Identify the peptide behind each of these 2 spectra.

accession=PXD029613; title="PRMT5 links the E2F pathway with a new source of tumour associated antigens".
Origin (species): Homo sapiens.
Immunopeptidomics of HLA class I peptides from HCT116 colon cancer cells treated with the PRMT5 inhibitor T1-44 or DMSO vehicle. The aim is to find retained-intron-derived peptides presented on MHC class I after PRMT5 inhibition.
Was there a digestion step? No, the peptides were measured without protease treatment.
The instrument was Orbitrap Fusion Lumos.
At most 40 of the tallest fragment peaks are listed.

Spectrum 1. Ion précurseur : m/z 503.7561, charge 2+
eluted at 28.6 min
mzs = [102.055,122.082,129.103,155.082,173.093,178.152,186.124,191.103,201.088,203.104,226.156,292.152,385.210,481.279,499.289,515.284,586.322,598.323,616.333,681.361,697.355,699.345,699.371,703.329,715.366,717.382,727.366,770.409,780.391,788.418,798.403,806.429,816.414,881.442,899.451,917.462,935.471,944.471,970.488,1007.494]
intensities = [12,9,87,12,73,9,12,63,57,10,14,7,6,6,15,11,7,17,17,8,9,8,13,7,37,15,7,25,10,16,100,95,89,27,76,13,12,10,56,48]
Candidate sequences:
1. AEGKISETTA (0.99)
Formula: C41H71N11O18
Fragment assignments:
y2 191.103
y3 292.152
y8 806.429
y9 935.471
b2 201.088
b5 499.289
b6 586.322
b7 715.366
b8 816.414
b9 917.462
y8-18 788.418
b5-18 481.279
b7-18 697.355
b8-18 798.403
b9-18 899.451
a2 173.093
internal GK 186.124
internal TT 203.104
immonium E 102.055

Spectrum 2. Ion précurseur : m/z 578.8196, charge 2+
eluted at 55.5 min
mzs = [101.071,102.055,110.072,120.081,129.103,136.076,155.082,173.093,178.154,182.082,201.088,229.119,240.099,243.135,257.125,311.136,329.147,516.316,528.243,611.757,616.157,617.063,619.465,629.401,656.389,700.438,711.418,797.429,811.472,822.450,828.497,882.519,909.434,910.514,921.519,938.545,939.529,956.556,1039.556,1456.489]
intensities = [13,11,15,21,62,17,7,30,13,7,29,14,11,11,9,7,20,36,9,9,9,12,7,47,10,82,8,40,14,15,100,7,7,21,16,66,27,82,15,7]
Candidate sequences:
1. AEQQALRLEV (0.99)
Formula: C49H85N15O17
Fragment assignments:
y4 516.316
y5 629.401
y6 700.438
y7 828.497
y8 956.556
b2 201.088
b3 329.147
b5 528.243
b7 797.429
b8 910.514
b9 1039.556
y2-18 229.119
y7-17 811.472
y8-18 938.545
y8-17 939.529
b3-18 311.136
a2 173.093
a8 882.519
internal LE 243.135
internal QQ 257.125
immonium Q 101.071
immonium E 102.055